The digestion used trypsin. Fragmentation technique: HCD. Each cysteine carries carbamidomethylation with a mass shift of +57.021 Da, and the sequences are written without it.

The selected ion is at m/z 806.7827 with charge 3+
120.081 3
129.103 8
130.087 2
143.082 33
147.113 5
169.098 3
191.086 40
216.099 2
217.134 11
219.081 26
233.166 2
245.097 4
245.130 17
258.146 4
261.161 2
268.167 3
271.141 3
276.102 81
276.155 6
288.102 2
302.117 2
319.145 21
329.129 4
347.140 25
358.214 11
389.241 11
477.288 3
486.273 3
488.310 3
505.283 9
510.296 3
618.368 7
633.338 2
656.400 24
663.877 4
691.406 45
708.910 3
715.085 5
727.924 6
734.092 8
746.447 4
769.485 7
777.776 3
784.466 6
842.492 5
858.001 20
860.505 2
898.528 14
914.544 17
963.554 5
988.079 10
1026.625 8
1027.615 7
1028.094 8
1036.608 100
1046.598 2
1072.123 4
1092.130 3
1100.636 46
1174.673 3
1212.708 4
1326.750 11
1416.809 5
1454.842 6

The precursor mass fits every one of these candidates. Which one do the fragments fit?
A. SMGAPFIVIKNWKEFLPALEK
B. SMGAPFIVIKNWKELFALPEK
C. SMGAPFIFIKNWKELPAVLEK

C fits best. Tally of matched b and y ions: 12 for A, 11 for B and 23 for C.

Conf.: 99%
Identified fragments:
147.11 y1
276.16 y2
389.24 y3
488.31 y4
656.40 y6
769.49 y7
898.53 y8
1026.63 y9
1212.71 y10
1326.75 y11
663.88 y11++
1454.84 y12
727.92 y12++
784.47 y13++
858.00 y14++
914.54 y15++
988.08 y16++
1036.61 y17++
1072.12 y18++
715.09 y18+++
1100.64 y19++
734.09 y19+++
777.78 y20+++
219.08 b2
276.10 b3
347.14 b4
129.10 y1-H2O
130.09 y1-NH3
258.15 y2-H2O
1028.09 y17-NH3++
1092.13 y19-NH3++
329.13 b4-H2O
191.09 a2
319.15 a4
169.10 int. AP
217.13 int. PF-CO
233.17 int. FI-CO
245.13 int. PF
261.16 int. FI
268.17 int. PAV
358.21 int. PFI
505.28 int. PFIF
510.30 int. PAVLE
618.37 int. PFIFI
120.08 imm F